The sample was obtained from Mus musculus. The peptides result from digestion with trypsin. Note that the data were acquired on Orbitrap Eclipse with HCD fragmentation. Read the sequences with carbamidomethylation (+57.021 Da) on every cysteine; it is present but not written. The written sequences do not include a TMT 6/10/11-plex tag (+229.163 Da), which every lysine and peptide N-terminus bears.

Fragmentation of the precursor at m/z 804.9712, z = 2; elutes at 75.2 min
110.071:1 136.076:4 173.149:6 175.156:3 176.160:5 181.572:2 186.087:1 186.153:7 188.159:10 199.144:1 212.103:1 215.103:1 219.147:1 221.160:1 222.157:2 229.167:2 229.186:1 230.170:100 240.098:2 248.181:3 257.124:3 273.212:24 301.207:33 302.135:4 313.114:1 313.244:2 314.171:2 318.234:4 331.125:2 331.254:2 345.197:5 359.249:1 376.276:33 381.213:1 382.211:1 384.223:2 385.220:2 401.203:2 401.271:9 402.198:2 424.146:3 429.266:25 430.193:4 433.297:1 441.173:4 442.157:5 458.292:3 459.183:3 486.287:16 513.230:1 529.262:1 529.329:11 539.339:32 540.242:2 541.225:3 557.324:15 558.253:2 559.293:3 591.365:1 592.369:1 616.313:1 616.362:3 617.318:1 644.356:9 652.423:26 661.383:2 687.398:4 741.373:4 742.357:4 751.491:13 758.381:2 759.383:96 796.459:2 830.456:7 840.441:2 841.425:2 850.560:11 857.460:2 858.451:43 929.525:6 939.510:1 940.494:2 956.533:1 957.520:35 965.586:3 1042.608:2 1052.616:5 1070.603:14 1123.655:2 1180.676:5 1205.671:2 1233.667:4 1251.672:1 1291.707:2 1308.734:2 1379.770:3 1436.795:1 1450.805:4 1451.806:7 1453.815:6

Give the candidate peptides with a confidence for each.
1. AQGASDVVLYK 0.99

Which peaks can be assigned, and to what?
230.170,whole tag
759.383,b(6)
858.451,b(7)
957.520,b(8)
376.276,y(1)
301.207,b(1)
539.339,y(2)
652.423,y(3)
429.266,b(2)
273.212,a(1)
486.287,b(3)
557.324,b(4)
1070.603,b(9)
751.491,y(4)
850.560,y(5)
529.329,a(4)
401.271,a(2)
644.356,b(5)
830.456,a(7)
929.525,a(8)
1180.676,y(9)
1052.616,y(7)
742.357,b(6)-NH3
1233.667,b(10)
136.076,imm. Y
741.373,b(6)-H2O
302.135,internal SDV
458.292,a(3)
965.586,y(6)
616.362,a(5)
257.124,internal QGA
331.125,internal GASD
1308.734,y(10)
1042.608,a(9)
314.171,internal DVV
841.425,b(7)-NH3
1291.707,y(10)-NH3
1205.671,a(10)
796.459,p-NH3²⁺
1123.655,y(8)
840.441,b(7)-H2O
401.203,internal SDVV
940.494,b(8)-NH3
186.087,internal QG
359.249,y(1)-NH3
199.144,internal VV
215.103,internal DV
939.510,b(8)-H2O

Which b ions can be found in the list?
b1, b2, b3, b4, b5, b6, b7, b8, b9 and b10.

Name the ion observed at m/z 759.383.
For m/z 759.383, the assignment is b(6): the first 6 residues (AQGASD), charge 1+.

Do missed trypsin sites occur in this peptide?
No site was missed.